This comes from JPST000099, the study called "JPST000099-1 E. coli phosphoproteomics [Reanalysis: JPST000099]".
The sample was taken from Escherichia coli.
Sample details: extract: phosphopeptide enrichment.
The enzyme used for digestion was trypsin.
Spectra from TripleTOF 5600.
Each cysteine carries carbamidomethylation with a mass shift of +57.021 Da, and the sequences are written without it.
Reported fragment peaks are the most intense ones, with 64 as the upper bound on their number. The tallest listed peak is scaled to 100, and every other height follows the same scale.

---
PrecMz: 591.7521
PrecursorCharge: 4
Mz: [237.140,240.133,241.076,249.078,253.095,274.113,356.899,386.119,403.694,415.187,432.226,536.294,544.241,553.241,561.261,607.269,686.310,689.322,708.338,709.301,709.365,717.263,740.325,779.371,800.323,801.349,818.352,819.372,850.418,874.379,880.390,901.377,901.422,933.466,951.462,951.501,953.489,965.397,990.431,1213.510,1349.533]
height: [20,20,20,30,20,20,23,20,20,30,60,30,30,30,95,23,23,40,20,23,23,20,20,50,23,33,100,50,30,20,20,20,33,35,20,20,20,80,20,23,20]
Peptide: IGEVHDGAATM[Oxidation]DWM[Oxidation]EQEQER
Reliability: 0.99
Mods: oxidation on M11 and oxidation on M14; Chemical formula: C96H146N28O38S2; Error: -0.1 ppm; Cleavages seen: 10 of 19; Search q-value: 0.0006; Observed mass: 2362.979 Da
Fragment assignments: {"int. HD": 253.095, "y3-NH3": 415.187, "y3": 432.226, "y4-NH3": 544.241, "y4": 561.261, "b12++": 607.269, "y5": 689.322, "b7": 708.338, "b8": 779.371, "y6-NH3": 801.349, "y6": 818.352, "b9": 850.418, "b10": 951.462, "y7": 965.397, "b12": 1213.510}